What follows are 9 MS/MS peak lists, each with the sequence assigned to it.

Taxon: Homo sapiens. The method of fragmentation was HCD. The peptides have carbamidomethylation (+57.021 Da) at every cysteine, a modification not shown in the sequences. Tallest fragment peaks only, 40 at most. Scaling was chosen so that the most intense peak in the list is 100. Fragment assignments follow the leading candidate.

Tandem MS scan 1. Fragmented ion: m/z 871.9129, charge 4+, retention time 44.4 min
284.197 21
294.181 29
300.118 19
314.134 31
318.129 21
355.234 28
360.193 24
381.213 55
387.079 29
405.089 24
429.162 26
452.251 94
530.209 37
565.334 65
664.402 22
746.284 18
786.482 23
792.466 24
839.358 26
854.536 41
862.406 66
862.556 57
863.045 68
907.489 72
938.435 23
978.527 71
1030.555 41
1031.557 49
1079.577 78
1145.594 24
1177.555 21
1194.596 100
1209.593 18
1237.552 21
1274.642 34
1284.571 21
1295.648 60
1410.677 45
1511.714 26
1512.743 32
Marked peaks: 294.181: y2+, 381.213: y3+, 452.251: y4+, 565.334: y5+, 664.402: y6+, 792.466: y7+, 907.489: y8+, 978.527: y9+, 1079.577: y10+, 1194.596: y11+, 1295.648: y12+, 1410.677: y13+, 1511.714: y14+, 862.406: y16-H2O++, 284.197: int VIA, 300.118: int TTD-H2O, 318.129: int TTD
Candidate peptides:
1. [+43.0058]-SGLVTFQAFIDFMSRETTDTDTADQVIASFK | 0.90
Chemical formula: C153H234N38O53S
Matched intensity: 55%
Order taken from the database: S1-T17, F30-K31

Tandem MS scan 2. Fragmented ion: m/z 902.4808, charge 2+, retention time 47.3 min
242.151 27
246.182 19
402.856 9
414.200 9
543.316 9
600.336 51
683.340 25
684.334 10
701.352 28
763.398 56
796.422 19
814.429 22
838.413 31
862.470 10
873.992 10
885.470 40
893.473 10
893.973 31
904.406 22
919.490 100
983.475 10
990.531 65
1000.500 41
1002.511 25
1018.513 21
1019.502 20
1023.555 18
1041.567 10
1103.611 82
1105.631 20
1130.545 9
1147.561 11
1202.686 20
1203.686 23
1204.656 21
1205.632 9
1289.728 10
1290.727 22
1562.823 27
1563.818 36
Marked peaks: 246.182: y2+, 543.316: y5+, 600.336: y6+, 763.398: y7+, 862.470: y8+, 919.490: y9+, 990.531: y10+, 1103.611: y11+, 1202.686: y12+, 1289.728: y13+, 1562.823: y16+, 242.151: b2+, 414.200: b4+, 701.352: b7+, 814.429: b8+, 885.470: b9+, 1041.567: b11+, 683.340: b7-H2O+, 796.422: b8-H2O+, 1023.555: b11-H2O+, 893.473: parent-H2O++, 893.973: parent-NH3++, 1203.686: y12+ M+1, 1563.818: y16+ M+1
Candidate peptides:
1. LQGDTSVLAGVYGPAEVK | 0.99
Chemical formula: C80H130N20O27
Matched intensity: 72%
Order taken from the database: L1-Q2, G3-D4, P14-E16, V17-K18

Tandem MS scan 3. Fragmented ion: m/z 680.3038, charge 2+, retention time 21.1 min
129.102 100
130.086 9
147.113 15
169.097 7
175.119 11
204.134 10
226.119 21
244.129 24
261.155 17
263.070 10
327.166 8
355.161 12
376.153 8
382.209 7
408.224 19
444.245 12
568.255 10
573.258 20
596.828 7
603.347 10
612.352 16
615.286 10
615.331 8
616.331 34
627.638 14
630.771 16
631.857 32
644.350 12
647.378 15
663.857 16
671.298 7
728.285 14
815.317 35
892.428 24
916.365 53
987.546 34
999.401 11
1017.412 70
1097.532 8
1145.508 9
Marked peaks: 147.113: y1+, 204.134: y2+, 261.155: y3+, 408.224: y4+, 568.255: y5+, 728.285: y6+, 815.317: y7+, 916.365: y8+, 1017.412: y9+, 1145.508: y10+, 573.258: y10++, 630.771: y11++, 444.245: b4+, 129.102: y1-H2O+, 130.086: y1-NH3+, 244.129: y3-NH3+, 999.401: y9-H2O+, 671.298: parent-H2O++
Candidate peptides:
1. VDKTTSCCFGGK | 0.99
Chemical formula: C55H90N16O20S2
Matched intensity: 58%
Order taken from the database: none

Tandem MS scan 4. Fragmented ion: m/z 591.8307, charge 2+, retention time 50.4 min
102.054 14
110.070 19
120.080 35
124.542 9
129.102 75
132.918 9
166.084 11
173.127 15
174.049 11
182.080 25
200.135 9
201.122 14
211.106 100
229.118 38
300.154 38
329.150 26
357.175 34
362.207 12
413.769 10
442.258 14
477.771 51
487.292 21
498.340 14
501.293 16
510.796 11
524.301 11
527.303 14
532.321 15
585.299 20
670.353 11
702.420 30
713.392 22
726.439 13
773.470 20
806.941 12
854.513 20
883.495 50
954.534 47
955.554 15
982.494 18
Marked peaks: 182.080: y1+, 329.150: y2+, 585.299: y4+, 713.392: y5+, 883.495: y7+, 442.258: y7++, 954.534: y8+, 477.771: y8++, 527.303: y9++, 229.118: b2+, 300.154: b3+, 357.175: b4+, 726.439: b7+, 854.513: b8+, 501.293: b9++, 211.106: b2-H2O+, 102.054: a1+, 201.122: a2+, 498.340: int LKKQ, 532.321: int KKQF, 120.080: immonium F
Candidate peptides:
1. [+42.0106]-SVAGLKKQFY | 0.99
Chemical formula: C56H87N13O15
Matched intensity: 65%
Order taken from the database: none

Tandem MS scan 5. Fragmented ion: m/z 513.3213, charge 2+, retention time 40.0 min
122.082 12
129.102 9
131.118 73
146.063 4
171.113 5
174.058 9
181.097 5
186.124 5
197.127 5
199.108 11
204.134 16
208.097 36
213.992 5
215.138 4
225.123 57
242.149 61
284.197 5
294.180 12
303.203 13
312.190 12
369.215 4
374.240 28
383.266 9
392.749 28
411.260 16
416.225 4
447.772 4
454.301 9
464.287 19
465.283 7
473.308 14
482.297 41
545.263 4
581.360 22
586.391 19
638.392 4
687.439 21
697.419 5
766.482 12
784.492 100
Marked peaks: 204.134: y2+, 303.203: y3+, 374.240: y4+, 473.308: y5+, 586.391: y6+, 687.439: y7+, 784.492: y8+, 392.749: y8++, 242.149: b2+, 129.102: y1-H2O+, 186.124: y2-H2O+, 766.482: y8-H2O+, 447.772: y9-H2O++, 225.123: b2-NH3+, 171.113: int VA, 181.097: int PT-H2O, 197.127: int TL-H2O, 199.108: int PT, 215.138: int TL, 284.197: int LVA, 294.180: int PTL-H2O, 312.190: int PTL, 383.266: int LVAV, 411.260: int PTLV, 482.297: int PTLVA
Candidate peptides:
1. LQPTLVAVGK | 0.99
Chemical formula: C47H84N12O13
Matched intensity: 70%
Order taken from the database: L1-Q2, G9-K10

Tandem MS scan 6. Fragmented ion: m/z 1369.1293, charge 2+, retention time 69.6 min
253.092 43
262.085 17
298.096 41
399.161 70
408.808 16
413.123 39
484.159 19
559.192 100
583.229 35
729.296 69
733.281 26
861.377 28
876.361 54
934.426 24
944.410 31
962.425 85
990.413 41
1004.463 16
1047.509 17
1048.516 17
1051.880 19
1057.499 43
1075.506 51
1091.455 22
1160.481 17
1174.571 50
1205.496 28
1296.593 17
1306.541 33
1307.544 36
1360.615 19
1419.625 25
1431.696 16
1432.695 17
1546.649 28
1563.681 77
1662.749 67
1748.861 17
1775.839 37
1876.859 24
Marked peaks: 399.161: y4+, 559.192: y5+, 729.296: y7+, 876.361: y8+, 990.413: y9+, 1091.455: y10+, 1205.496: y11+, 1306.541: y12+, 1419.625: y13+, 1563.681: y15+, 1662.749: y16+, 1775.839: y17+, 1876.859: y18+, 733.281: b7+, 861.377: b8+, 962.425: b9+, 1075.506: b10+, 1174.571: b11+, 1431.696: b14+, 1546.649: y15-NH3+, 944.410: b9-H2O+, 1057.499: b10-H2O+, 934.426: a9+, 1047.509: a10+, 1360.615: parent-NH3++, 253.092: int HD, 262.085: int TC, 298.096: int CH, 413.123: int CHD, 484.159: int CHDA, 1048.516: a10+ M+1, 1307.544: y12+ M+1, 1432.695: b14+ M+1
Candidate peptides:
1. GLTCEGDKTIVGSITNTNFGICHDAG | 0.99
Chemical formula: C113H181N33O42S2
Matched intensity: 90%
Order taken from the database: G1-D7, G12-S13, G20-I21, H23-G26

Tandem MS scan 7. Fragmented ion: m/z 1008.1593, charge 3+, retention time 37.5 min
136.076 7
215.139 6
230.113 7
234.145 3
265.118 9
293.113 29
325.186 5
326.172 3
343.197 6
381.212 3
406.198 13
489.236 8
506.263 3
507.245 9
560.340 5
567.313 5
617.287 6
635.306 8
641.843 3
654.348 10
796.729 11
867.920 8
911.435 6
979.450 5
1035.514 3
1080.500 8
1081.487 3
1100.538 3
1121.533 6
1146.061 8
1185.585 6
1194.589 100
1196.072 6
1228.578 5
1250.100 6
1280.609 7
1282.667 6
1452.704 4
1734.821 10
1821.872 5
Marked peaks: 560.340: y5+, 979.450: y9+, 1080.500: y10+, 1280.609: y12+, 1452.704: y14+, 1734.821: y17+, 867.920: y17++, 1821.872: y18+, 911.435: y18++, 1146.061: y23++, 1194.589: y24++, 293.113: b2+, 406.198: b3+, 507.245: b4+, 635.306: b5+, 1185.585: y24-H2O++, 1250.100: y25-NH3++, 489.236: b4-H2O+, 617.287: b5-H2O+, 265.118: a2+, 215.139: int LT, 230.113: int TQ, 325.186: int LTQ-H2O, 343.197: int LTQ, 381.212: int PPSV, 567.313: int PPSVSV, 136.076: immonium Y
Candidate peptides:
1. YELTQPPSVSVSPGQTASITCSGDKLGDK | 0.90
Chemical formula: C128H208N34O48S
Matched intensity: 82%
Order taken from the database: Y1-E2, P7-V11, P13-Q15, T16-A17, S18-I19, C21-D24, K25-K29

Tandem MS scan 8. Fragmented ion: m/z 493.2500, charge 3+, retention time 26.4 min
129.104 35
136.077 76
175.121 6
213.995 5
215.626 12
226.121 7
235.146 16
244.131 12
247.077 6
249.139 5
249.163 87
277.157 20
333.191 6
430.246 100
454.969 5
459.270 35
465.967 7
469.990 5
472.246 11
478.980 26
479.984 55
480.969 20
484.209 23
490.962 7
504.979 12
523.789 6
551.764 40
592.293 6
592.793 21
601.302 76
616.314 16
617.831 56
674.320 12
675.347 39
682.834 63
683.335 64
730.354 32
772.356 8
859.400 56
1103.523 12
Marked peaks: 175.121: y1+, 333.191: y3+, 430.246: y4+, 215.626: y4++, 616.314: y6+, 730.354: y7+, 859.400: y8+, 551.764: y10++, 601.302: y11++, 682.834: y12++, 277.157: b2+, 592.293: y11-H2O++, 674.320: y12-NH3++, 592.793: b11-H2O++, 249.163: a2+, 244.131: int DK, 472.246: int VDKE, 136.077: immonium Y, 683.335: y12++ M+1
Candidate peptides:
1. IYVDKENGEPGTR | 0.99
Chemical formula: C63H100N18O23
Matched intensity: 65%
Order taken from the database: D4-K5, G8-E9, G11-T12

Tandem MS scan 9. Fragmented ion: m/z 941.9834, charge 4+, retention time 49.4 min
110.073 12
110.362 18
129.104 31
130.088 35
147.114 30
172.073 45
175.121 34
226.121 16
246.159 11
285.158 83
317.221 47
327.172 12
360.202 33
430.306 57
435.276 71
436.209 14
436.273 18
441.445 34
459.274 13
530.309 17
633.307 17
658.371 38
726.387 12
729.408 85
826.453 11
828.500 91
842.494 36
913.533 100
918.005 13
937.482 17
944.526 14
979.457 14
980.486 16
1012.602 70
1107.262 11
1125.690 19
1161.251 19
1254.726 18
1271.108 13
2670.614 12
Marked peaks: 175.121: y1+, 246.159: y2+, 360.202: y3+, 459.274: y4+, 530.309: y5+, 658.371: y6+, 729.408: y7+, 842.494: y8+, 913.533: y9+, 1012.602: y10+, 1125.690: y11+, 1254.726: y12+, 129.104: a1+, 937.482: parent-H2O++++, 285.158: int AVN, 110.073: immonium H
Candidate peptides:
1. [+43.0058]-LHQFCAQHGRPPRPRNEEDAAELVALAQAVNAR | 0.90
Chemical formula: C159H254N56O49S
Matched intensity: 49%
Order taken from the database: L1-A21